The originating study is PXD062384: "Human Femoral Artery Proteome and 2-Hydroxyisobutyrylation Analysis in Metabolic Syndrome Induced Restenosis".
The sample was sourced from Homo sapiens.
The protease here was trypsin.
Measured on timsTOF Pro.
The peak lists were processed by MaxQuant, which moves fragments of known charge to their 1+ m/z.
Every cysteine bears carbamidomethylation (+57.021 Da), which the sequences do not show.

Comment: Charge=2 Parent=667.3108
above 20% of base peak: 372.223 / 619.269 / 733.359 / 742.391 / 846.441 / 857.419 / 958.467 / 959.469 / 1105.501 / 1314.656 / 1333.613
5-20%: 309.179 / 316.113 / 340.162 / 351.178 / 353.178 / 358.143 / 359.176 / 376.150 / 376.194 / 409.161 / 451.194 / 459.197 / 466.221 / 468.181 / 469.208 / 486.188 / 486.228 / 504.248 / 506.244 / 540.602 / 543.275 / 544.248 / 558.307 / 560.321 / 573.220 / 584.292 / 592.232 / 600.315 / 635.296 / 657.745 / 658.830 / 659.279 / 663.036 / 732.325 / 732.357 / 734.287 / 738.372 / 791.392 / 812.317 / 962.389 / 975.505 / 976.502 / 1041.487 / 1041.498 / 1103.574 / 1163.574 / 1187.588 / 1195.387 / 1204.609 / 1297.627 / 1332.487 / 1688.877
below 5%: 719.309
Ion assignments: y3 +PQK at 372.223, y4 +W at 558.307, y6 +PS at 742.391, y7 +D at 857.419, y8 +T at 958.467, y9 +M[Oxidation] at 1105.501, b3 +DIM[Oxidation] at 376.150, b5 +TD at 592.232, b8 +PSW at 962.389, y9-CH4SO at 1041.498, y9-H2O(2+) at 544.248, b3-H2O at 358.143, b4-H2O at 459.197, precursor at 1333.613
Best hit: DIM[Oxidation]TDPSWPQK
Certainty: confident, 99%
Modifications: oxidation on M3
Mass error: +3.8 ppm
Matched intensity: 38%
Bonds covered: 6 of 10
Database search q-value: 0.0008
Organism: Homo sapiens
Neutral mass: 1332.607 Da